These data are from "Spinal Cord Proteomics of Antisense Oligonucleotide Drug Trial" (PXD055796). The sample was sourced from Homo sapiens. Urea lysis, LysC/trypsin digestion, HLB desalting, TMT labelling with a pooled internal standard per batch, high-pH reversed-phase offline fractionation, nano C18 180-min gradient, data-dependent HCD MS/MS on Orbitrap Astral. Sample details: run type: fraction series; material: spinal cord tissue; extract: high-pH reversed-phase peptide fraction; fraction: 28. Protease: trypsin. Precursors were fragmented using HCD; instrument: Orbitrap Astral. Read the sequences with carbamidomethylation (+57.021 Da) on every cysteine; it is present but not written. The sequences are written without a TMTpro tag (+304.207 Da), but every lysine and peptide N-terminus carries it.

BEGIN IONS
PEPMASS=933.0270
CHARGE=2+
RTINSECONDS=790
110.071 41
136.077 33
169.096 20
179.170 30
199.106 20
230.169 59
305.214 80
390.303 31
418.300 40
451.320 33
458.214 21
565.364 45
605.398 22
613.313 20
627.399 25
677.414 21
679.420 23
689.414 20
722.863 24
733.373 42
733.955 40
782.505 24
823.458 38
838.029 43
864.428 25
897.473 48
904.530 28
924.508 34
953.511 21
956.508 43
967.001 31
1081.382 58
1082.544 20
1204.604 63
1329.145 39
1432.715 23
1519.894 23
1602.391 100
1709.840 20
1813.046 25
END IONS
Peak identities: 305.214 tag ion, 565.364 b2, 418.300 b1, 823.458 b5, 924.508 precursor-NH3^2, 451.320 y1, 390.303 a1, 782.505 y4, 679.420 b3
Peptide: LFNGSMEAFIK, 0.99
Modifications: only the fixed ones
Formula: C74[13C]14H139N15[15N]4O22S
Precursor error: -1.0 ppm
Cleavages seen: 6 of 10
Source protein: SLIT-ROBO Rho GTPase-activating protein 3 (SRGAP3, O43295)
Residues: 503-513
Taxon: Homo sapiens
Order taken from the database: G4-S5, M6-E7, A8-I10